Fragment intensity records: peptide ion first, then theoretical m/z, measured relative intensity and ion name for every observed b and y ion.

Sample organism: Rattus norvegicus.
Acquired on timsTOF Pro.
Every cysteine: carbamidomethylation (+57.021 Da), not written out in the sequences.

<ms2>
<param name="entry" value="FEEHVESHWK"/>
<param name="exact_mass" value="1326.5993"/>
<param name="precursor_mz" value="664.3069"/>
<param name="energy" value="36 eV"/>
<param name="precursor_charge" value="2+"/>
<MZ>543.22 557.28 642.29 686.33 771.33 785.39 922.45 995.42 1051.50 1181.50</MZ>
<RelativeIntensity>422 718 900 746 816 366 760 732 999 915</RelativeIntensity>
<annotation>"b4" "y4" "b5" "y5" "b6" "y6" "y7" "b8" "y8" "b9"</annotation>
</ms2>

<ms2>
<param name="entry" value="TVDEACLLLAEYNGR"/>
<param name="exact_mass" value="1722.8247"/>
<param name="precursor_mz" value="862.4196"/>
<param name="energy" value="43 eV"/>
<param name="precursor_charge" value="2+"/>
<MZ>445.19 509.25 516.23 638.29 676.26 709.33 789.34 822.41 902.43 935.49 1015.51 1048.58 1086.55 1208.61 1279.65</MZ>
<RelativeIntensity>687 618 468 400 350 443 356 999 231 281 231 362 337 312 56</RelativeIntensity>
<annotation>"b4" "y4" "b5" "y5" "b6" "y6" "b7" "y7" "b8" "y8" "b9" "y9" "b10" "y10" "y11"</annotation>
</ms2>

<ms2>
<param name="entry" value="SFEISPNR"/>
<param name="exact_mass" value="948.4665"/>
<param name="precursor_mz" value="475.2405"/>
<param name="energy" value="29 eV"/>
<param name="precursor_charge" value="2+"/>
<MZ>235.11 289.16 364.15 386.21 473.25 586.33 715.37 862.44</MZ>
<RelativeIntensity>181 287 276 187 287 427 999 271</RelativeIntensity>
<annotation>"b2" "y2" "b3" "y3" "y4" "y5" "y6" "y7"</annotation>
</ms2>

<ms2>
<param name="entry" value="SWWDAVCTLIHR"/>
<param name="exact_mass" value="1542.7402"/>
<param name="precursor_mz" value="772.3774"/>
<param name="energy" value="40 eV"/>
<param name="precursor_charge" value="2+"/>
<MZ>274.12 312.18 425.26 460.20 538.35 575.22 639.39 646.26 745.33 799.42 898.49 905.36 969.53 1006.41 1084.56 1119.49 1232.58 1270.64 1369.64</MZ>
<RelativeIntensity>399 408 215 234 257 477 344 541 394 999 614 261 454 238 477 160 202 284 238</RelativeIntensity>
<annotation>"b2" "y2" "y3" "b3" "y4" "b4" "y5" "b5" "b6" "y6" "y7" "b7" "y8" "b8" "y9" "b9" "b10" "y10" "b11"</annotation>
</ms2>

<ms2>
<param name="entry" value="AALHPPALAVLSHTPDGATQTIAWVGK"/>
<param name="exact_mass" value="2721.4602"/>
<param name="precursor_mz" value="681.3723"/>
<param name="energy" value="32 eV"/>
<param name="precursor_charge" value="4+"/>
<MZ>303.20 386.23 387.73 393.22 421.75 471.28 489.28 490.28 560.32 587.33 658.37 672.35 673.40 690.39 771.45 774.45 791.40 824.94 842.49 860.46 902.51 910.99 941.56 1003.56 1025.54 1141.67</MZ>
<RelativeIntensity>470 669 300 310 909 769 569 539 679 529 609 999 440 649 500 400 659 859 799 879 929 410 320 919 689 689</RelativeIntensity>
<annotation>"y3" "b8++" "y7++" "b4" "b9++" "b10++" "y4" "b5" "y5" "b6" "b7" "y13++" "y6" "b14++" "b8" "y7" "y15++" "b17++" "b9" "b18++" "y8" "b19++" "b10" "y9" "b21++" "b12"</annotation>
</ms2>